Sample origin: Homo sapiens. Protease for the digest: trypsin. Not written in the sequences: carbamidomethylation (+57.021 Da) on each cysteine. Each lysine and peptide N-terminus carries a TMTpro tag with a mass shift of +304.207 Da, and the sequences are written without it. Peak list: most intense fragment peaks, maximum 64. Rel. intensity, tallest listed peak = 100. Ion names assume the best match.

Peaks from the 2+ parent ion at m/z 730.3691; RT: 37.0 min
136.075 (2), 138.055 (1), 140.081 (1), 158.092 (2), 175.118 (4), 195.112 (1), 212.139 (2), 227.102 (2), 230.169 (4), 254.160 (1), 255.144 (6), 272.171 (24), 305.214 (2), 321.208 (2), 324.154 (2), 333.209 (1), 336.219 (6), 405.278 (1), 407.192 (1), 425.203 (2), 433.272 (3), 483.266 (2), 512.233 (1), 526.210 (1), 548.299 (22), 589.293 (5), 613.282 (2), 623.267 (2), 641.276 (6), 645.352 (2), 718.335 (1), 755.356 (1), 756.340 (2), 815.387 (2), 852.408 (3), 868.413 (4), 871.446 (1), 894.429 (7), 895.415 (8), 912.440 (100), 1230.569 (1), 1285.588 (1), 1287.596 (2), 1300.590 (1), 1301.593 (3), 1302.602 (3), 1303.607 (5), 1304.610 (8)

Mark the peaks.
ion	m/z
y1 +R	175.12
y2 +P	272.17
y5 +TSE	589.29
y6 +E	718.34
y7 +P	815.39
y8 +P	912.44
b1 +Q	433.27
b2 +D	548.30
b3 +P	645.35
b5 +PE	871.45
y1-NH3	158.09
y2-H2O	254.16
y2-NH3	255.14
y8-H2O	894.43
y8-NH3	895.42
a1	405.28
int. PP	195.11
int. PE	227.10
int. PPE	324.15
int. PPET	425.20
int. PPETS	512.23
int. PPETSE	641.28
whole tag	305.21

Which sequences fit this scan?
QDPPETSEPR
Assignment confidence: 0.99

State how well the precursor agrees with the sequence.
Calculation gives m/z 730.3710, hence an error of -2.7 ppm.

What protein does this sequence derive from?
Laminin subunit alpha-4 (LAMA4, Q16363), residues 45 to 54.

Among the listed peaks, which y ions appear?
y1, y2, y5, y6, y7 and y8.